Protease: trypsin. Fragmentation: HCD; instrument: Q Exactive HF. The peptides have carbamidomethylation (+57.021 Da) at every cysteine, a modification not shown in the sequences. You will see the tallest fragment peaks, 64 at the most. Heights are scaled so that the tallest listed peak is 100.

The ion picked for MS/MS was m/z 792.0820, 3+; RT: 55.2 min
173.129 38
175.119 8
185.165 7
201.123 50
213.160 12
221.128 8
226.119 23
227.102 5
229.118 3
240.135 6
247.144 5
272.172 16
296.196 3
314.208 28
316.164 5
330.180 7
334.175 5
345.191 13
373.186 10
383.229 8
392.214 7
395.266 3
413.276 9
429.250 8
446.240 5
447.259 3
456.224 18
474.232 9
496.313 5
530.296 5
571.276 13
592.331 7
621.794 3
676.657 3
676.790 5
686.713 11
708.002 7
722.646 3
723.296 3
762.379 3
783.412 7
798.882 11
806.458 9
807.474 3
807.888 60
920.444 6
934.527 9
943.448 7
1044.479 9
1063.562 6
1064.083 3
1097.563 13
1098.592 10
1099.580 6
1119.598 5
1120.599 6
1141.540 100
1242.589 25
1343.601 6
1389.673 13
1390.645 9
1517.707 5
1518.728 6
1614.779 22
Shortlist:
1. TVIVFSLPGAFTPTCSSSHLPR (99%)
Elemental formula: C107H168N28O31S; Calculated mass: 2373.2151 Da; Mass error: +3.8 ppm; Bond coverage: 13 of 21; Observed mass: 2373.224 Da
Interpreted peaks:
m/z 175.119: y1
m/z 272.172: y2
m/z 783.412: y7
m/z 392.214: y7++
m/z 943.448: y8
m/z 1044.479: y9
m/z 1141.540: y10
m/z 571.276: y10++
m/z 1242.589: y11
m/z 621.794: y11++
m/z 1389.673: y12
m/z 1517.707: y14
m/z 1614.779: y15
m/z 807.888: y15++
m/z 201.123: b2
m/z 314.208: b3
m/z 413.276: b4
m/z 798.882: y15-H2O++
m/z 296.196: b3-H2O
m/z 395.266: b4-H2O
m/z 173.129: a2
m/z 185.165: internal-VI-CO
m/z 213.160: internal-VI
m/z 226.119: internal-PGA
m/z 247.144: internal-VF
m/z 316.164: internal-VFS-H2O
m/z 334.175: internal-VFS
m/z 373.186: internal-PGAF
m/z 447.259: internal-IVFS
m/z 474.232: internal-PGAFT